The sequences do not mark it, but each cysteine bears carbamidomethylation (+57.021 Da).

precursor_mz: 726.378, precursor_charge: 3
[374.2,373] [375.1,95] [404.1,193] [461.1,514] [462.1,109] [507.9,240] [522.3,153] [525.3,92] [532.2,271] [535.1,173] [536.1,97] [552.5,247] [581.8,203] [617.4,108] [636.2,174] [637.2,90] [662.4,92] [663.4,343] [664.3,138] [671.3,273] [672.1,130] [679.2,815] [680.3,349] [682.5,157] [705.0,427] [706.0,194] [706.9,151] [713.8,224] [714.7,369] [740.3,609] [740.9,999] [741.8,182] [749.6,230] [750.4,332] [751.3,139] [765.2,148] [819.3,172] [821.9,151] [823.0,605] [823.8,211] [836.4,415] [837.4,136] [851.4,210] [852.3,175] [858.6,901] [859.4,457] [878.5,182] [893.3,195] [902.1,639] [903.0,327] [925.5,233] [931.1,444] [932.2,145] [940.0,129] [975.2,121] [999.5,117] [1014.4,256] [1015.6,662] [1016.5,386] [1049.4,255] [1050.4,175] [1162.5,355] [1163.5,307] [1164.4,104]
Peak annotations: 858.6 = b16 2+; 679.2 = y6; 1015.6 = b19 2+; 902.1 = b17 2+; 740.3 = b14-H2O 2+; 823.0 = b15 2+; 461.1 = y4; 705.0 = b13-H2O 2+; 374.2 = y3; 714.7 = y13 2+; 1162.5 = b11; 680.3 = y6 M+1; 663.4 = b12 2+; 750.4 = y7; 1163.5 = b11 M+1; 532.2 = y5; 1014.4 = y9; 1049.4 = b10; 507.9 = y9 2+; 749.6 = b14 2+; 713.8 = b13 2+; 851.4 = y8; 581.8 = b11 2+; 1050.4 = b10 M+1; 522.3 = b5; 751.3 = y7 M+1; 462.1 = y4 M+1; 375.1 = y3 M+1; 525.3 = b10 2+
Best candidate: IPVVLPEDEGIYTAFASNIK at M+1
Posterior probability: 90%
Competing matches: none close
Intensity explained: 57%; Cleavages seen: 11 of 19

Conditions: Digestion enzyme: trypsin. Fragmented using CID. Fragment masses are of low resolution, good to about 0.5 m/z.